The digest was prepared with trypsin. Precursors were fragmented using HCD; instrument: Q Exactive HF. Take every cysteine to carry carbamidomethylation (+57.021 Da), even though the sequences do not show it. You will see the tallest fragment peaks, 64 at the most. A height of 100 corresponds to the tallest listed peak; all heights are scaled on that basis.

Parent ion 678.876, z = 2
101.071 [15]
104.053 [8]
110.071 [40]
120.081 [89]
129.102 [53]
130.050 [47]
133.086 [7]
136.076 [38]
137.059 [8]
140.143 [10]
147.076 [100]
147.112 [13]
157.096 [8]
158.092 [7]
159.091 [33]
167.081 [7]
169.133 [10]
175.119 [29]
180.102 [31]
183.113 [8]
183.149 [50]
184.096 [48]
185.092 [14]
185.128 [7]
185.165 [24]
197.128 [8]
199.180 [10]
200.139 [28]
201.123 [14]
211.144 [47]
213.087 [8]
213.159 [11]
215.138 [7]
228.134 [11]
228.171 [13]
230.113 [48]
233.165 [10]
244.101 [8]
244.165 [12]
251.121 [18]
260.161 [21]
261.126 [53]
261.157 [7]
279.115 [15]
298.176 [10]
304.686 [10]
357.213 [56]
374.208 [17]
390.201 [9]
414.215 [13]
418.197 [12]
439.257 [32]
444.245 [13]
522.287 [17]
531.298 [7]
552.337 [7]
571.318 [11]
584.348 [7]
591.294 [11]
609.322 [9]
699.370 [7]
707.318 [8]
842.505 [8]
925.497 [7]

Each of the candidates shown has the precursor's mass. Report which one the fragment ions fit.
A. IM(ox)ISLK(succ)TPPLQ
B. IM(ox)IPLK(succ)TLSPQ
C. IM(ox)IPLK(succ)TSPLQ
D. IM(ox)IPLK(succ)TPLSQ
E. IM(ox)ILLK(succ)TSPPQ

Choose C, IM(ox)IPLK(succ)TSPLQ.

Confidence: 99%
Interpreted peaks:
* 101.071 = imm Q
* 104.053 = imm M
* 130.050 = y1-NH3+
* 147.076 = y1+
* 197.128 = b2-CH4SO+
* 260.161 = y2+
* 261.126 = b2+
* 298.176 = internal SPL
* 357.213 = y3+
* 374.208 = b3+
* 439.257 = internal PLK(succ)
* 444.245 = y4+
* 552.337 = internal IPLK(succ)
* 584.348 = b5+